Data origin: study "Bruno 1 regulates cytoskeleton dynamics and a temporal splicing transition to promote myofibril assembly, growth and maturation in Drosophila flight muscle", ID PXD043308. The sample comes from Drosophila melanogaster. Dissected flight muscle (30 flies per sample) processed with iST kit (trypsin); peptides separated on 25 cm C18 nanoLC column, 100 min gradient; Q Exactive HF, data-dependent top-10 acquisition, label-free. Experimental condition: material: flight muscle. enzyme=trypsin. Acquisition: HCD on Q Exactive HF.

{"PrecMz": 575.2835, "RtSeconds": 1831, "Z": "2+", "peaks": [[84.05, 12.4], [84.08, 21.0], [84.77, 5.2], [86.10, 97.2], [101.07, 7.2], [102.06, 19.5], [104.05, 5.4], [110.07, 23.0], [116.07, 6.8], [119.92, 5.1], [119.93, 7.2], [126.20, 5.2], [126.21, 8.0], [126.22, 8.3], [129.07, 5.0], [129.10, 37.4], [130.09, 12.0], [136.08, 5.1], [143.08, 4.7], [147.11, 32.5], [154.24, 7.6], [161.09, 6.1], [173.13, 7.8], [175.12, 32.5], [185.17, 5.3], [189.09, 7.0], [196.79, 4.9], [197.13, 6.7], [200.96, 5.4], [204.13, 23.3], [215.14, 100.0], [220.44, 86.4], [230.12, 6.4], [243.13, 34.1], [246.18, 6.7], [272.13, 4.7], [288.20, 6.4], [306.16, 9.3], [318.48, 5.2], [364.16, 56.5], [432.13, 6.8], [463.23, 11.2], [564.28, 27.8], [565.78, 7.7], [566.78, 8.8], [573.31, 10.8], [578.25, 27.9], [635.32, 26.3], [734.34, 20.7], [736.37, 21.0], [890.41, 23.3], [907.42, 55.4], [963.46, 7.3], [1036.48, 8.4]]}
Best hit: LEGNTATVC(cam)GK (prob. 99%)
PTMs: carbamidomethylation on C9 | Elemental formula: C46H80N14O18S | Calculated monoisotopic mass: 1148.5496 Da | Explained intensity: 61% | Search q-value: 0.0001 | From protein: E3 ubiquitin-protein ligase UBR1 (Ubr1, Q9VX91) | Taxon: Drosophila melanogaster | Neutral mass: 1148.552 Da | Stretches of unproven order: G3-N4
Fragment matches: 84.05 imm E-H2O, 84.08 imm K-NH3, 86.10 imm L/I, 102.06 imm E, 129.10 y1-H2O, 130.09 y1-NH3, 147.11 y1, 204.13 y2, 215.14 a2, 243.13 b2, 364.16 y3, 463.23 y4, 564.28 y5, 635.32 y6, 736.37 y7, 890.41 y9-NH3, 907.42 y9, 1036.48 y10